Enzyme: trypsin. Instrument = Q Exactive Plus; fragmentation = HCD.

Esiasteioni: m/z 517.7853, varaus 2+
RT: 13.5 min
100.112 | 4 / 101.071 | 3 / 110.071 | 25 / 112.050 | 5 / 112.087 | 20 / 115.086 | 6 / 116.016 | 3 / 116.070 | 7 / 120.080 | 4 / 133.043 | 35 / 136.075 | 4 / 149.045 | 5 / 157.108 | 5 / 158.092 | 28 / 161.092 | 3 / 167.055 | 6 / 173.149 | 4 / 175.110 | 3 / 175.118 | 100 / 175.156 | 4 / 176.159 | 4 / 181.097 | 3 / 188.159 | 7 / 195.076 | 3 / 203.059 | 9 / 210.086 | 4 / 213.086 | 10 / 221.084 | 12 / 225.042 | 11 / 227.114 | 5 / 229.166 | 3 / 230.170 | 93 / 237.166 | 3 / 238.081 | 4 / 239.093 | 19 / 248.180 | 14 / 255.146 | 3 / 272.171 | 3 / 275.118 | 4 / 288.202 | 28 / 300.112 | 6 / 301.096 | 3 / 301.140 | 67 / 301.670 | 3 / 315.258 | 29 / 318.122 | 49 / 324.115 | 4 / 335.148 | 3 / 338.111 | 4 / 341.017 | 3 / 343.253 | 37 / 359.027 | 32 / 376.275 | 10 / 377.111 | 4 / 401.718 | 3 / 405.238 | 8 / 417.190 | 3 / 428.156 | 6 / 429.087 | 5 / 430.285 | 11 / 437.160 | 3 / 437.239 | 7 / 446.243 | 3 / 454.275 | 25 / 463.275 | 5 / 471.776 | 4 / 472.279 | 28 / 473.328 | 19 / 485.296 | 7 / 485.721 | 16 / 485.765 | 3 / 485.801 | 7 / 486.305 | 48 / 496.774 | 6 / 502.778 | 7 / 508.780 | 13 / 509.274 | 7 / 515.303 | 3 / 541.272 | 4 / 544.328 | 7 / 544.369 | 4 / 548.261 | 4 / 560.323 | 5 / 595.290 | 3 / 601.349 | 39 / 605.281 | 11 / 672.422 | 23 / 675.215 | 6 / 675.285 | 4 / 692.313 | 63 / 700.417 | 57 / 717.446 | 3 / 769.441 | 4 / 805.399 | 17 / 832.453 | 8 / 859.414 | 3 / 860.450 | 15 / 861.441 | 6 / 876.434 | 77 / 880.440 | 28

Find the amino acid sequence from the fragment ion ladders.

The precursor appears at m/z 517.7853 with charge 2+; its neutral mass is 1033.556 Da.

From a start of water plus a proton (19.018), the y ions read from the C-terminal end:
y1 175.118: +156.100 = R
y2 335.148: +160.030 = C(+57.02)
y? 548.261: +213.113 = a mass that would fit G + R, or N + V
y? 605.281: +57.020 = G
y? 692.313: +87.032 = S
From the last y ion to the whole peptide (MH+): 342.25 = L/I with the terminal +229.16

b ions, from the N-terminus, starting at a proton (1.007):
b1 343.253: +342.246 = L/I with the terminal +229.16
b2 430.285: +87.032 = S
b? 544.328: +114.043 = tentatively N, or G + G
b? 601.349: +57.021 = G
b? 700.417: +99.068 = V
b? 860.450: +160.033 = C(+57.02)
Spacing between the final b ion and MH+ minus water: 156.10 = R

Joining the ladders at b 544.328 and y 548.261: 57.02 = G

(+229.16)-ISGGGVC(+57.02)R, calculated mass 1033.554 Da, is the peptide that was matched. The masses do not tell L from I, so that choice is not read from the ladders.

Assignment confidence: 99%
Interpreted peaks: [(112.09, "imm(R-NH3)"), (133.04, "imm(C(cam))"), (157.11, "y1-H2O"), (158.09, "y1-NH3"), (175.12, "y1"), (230.17, "cleaved tag"), (315.26, "a1"), (318.12, "y2-NH3"), (335.15, "y2"), (343.25, "b1"), (417.19, "y3-NH3"), (430.29, "b2"), (508.78, "precursor-H2O^2+"), (509.27, "precursor-NH3^2+"), (544.33, "b4"), (548.26, "y5"), (601.35, "b5"), (605.28, "y6"), (672.42, "a6"), (675.29, "y7-NH3"), (692.31, "y7"), (700.42, "b6"), (832.45, "a7"), (860.45, "b7")]